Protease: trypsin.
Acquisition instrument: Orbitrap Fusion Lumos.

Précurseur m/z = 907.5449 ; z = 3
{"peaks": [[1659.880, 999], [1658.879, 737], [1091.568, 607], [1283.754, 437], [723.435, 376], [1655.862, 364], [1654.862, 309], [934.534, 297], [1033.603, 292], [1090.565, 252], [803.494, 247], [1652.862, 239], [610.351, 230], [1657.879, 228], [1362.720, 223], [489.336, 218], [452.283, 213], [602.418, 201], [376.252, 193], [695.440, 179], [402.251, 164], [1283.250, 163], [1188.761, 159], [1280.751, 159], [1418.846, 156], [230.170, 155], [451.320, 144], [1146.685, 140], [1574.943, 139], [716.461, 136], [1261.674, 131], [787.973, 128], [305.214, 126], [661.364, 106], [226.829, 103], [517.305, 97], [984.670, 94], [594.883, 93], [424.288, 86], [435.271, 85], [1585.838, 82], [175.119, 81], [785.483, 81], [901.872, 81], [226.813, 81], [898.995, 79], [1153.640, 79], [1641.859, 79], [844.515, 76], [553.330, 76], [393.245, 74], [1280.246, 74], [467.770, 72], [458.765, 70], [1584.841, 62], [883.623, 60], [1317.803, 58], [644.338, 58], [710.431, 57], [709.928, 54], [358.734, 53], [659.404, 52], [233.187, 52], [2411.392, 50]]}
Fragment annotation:
451.320 y1
883.623 y2
984.670 y3
1188.761 y5
594.883 y5++
1317.803 y6
659.404 y6++
1418.846 y7
709.928 y7++
1574.943 y9
787.973 y9++
844.515 y10++
376.252 b1
489.336 b2
602.418 b3
716.461 b4
803.494 b5
934.534 b6
1033.603 b7
1146.685 b8
785.483 b5-H2O
901.872 p-NH3+++
305.214 tag ion
710.431 y7++ 13C
Assignment: (tmtpro)-ALLNSMVIGVTEGFTK(tmtpro)K(tmtpro) - 99%
Mods: a TMTpro tag on the N-terminus, a TMTpro tag on K16 and a TMTpro tag on K17
Formula: C105[13C]21H213N23[15N]6O33S
Monoisotopic mass: 2719.6128 Da
Matched intensity: 30%
Cleavages seen: 14 of 16
Precursor neutral mass: 2719.613 Da
Order not shown by the fragments: G9-V10, G13-F14
Likely co-fragmented peptide: (tmtpro)-FTGIPNFAPELFR (2+), giving y1 175.119, y3 435.271, b2 553.330, b3 610.351, y5 661.364, b4 723.435, y9 1090.565